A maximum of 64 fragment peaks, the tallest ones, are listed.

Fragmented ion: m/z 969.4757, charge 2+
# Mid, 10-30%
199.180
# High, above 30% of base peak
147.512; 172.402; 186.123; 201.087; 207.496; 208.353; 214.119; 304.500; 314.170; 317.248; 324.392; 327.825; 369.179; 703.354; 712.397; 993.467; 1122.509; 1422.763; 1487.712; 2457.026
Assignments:
b2	201.087
b3	314.170
b6	703.354
y8	993.467
y9	1122.509
Call: AELLEFLESQQENM(ox)IK
Match confidence: 0.90
Next best: nothing close
Modified residues: oxidation on M14
Formula: C84H136N20O30S
Calculated mass: 1936.9452 Da
Bond coverage: 5 of 15
From protein: DnaJ homolog subfamily C member 13 (DNAJC13, O75165)
Protein positions: 1650-1665
Observed mass: 1936.937 Da

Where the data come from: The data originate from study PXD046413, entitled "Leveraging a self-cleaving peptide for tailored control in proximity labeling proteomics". Organism of origin: Homo sapiens. Sample details: material: cells; extract: streptavidin pull-down of biotinylated proteins. The sample was digested using trypsin. The peptides were measured on Q Exactive HF. Fragment peaks have been charge-reduced to 1+ wherever their charge could be determined.